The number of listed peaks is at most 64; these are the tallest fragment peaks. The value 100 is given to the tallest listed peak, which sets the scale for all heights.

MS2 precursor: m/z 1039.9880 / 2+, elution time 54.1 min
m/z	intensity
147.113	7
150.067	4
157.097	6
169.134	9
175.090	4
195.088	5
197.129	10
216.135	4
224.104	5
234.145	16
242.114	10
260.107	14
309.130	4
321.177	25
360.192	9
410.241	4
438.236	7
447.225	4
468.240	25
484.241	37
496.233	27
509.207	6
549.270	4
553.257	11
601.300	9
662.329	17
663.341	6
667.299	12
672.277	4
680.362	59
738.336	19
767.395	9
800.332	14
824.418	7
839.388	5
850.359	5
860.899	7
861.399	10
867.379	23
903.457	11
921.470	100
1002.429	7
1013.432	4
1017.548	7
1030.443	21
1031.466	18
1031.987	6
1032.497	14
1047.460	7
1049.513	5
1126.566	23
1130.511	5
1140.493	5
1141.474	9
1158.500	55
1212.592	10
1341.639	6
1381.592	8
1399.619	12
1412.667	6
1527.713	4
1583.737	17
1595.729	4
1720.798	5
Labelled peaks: 147.113 (y1+ +K) | 234.145 (y2+ +S) | 321.177 (y3+ +S) | 484.241 (y4+ +Y) | 680.362 (y6+ +PV) | 767.395 (y7+ +S) | 824.418 (y8+ +G) | 921.470 (y9+ +P) | 1212.592 (y11+ +YQ) | 1341.639 (y12+ +E) | 1412.667 (y13+ +A) | 1583.737 (y15+ +GN) | 1720.798 (y16+ +H) | 860.899 (y16++) | 260.107 (b2+ +VC(cam)) | 496.233 (b4+ +VH) | 553.257 (b5+ +G) | 667.299 (b6+ +N) | 738.336 (b7+ +A) | 867.379 (b8+ +E) | 1030.443 (b9+ +Y) | 1158.500 (b10+ +Q) | 1399.619 (b13+ +PGS) | 1595.729 (b15+ +PV) | 216.135 (y2-H2O+) | 663.341 (y6-NH3+) | 903.457 (y9-H2O+) | 1032.497 (y10-NH3+) | 850.359 (b8-NH3+) | 1140.493 (b10-H2O+) | 1141.474 (b10-NH3+) | 1381.592 (b13-H2O+) | 468.240 (a4+) | 839.388 (a8+) | 1130.511 (a10+) | 1031.466 (prec-NH3++) | 169.134 (int. PV-CO) | 195.088 (int. HG) | 197.129 (int. PV) | 224.104 (int. PGS-H2O) | 242.114 (int. PGS) | 309.130 (int. HGN) | 360.192 (int. PVY) | 438.236 (int. PGSPV) | 447.225 (int. SPVY) | 601.300 (int. PGSPVY) | 861.399 (y16++ 13C)
First choice: VC(cam)VHGNAEYQPGSPVYSSK
Chance of being right: 99%
Could also be: n/a
PTMs: carbamidomethylation on C2; Calculated monoisotopic mass: 2077.9527 Da; Error: +4.2 ppm; Intensity explained: 85%; Cleavages seen: 16 of 18; Source protein: Mucin-2 (MUC2, Q02817); Location: 5035-5053; Organism: Homo sapiens; Observed mass: 2077.961 Da

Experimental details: Sample species: Homo sapiens. Recorded for this sample: material: colon mucosa biopsy; clinical group: rheumatoid arthritis, gastrointestinal healthy; method: label-free LC-MS/MS, Q Exactive Plus, positive DDA. Precursors were fragmented using HCD.